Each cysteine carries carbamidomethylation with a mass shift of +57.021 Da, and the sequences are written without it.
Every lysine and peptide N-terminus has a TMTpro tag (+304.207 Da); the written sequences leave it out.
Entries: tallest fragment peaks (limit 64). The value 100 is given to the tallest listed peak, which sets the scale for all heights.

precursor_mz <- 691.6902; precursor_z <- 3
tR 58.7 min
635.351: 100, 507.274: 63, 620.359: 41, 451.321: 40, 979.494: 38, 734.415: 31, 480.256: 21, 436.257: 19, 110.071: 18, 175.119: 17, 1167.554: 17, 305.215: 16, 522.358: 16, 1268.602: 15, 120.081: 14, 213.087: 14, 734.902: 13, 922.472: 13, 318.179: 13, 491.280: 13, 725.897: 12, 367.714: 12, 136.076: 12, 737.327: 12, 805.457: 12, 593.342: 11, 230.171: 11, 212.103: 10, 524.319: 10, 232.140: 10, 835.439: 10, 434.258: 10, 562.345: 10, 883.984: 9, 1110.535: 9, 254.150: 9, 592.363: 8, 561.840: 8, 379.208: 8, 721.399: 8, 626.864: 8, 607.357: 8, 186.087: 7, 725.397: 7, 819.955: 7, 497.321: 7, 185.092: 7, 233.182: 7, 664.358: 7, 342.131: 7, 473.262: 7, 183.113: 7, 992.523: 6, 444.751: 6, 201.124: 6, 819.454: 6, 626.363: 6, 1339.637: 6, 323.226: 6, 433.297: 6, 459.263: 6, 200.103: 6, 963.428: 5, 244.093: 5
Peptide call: MAQVATGMGSNQITFGR (prob. 0.99)
Modified residues: only the fixed ones
Formula: C81[13C]7H146N24[15N]2O27S2
Precursor mass error: +1.0 ppm
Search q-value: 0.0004
Source protein: Epsin-2 (EPN2, O95208)
Position in protein: 154-170
Order not fixed by the main ion series: A2-Q3
Annotated peaks: y1 175.12, y2 232.14, y3 379.21, y4 480.26, y5 593.34, y6 721.40, y7 835.44, y8 922.47, y9 979.49, y10 1110.54, y11 1167.55, y12 1268.60, y13 1339.64, b1 436.26, b3 635.35, b4 734.42, b5 805.46, a3 607.36, internal AQ 200.10, imm. F 120.08, tag ion 305.22

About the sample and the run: The sample comes from Homo sapiens. Sample details: material: cells. Proteins were digested with trypsin. Fragmentation | HCD.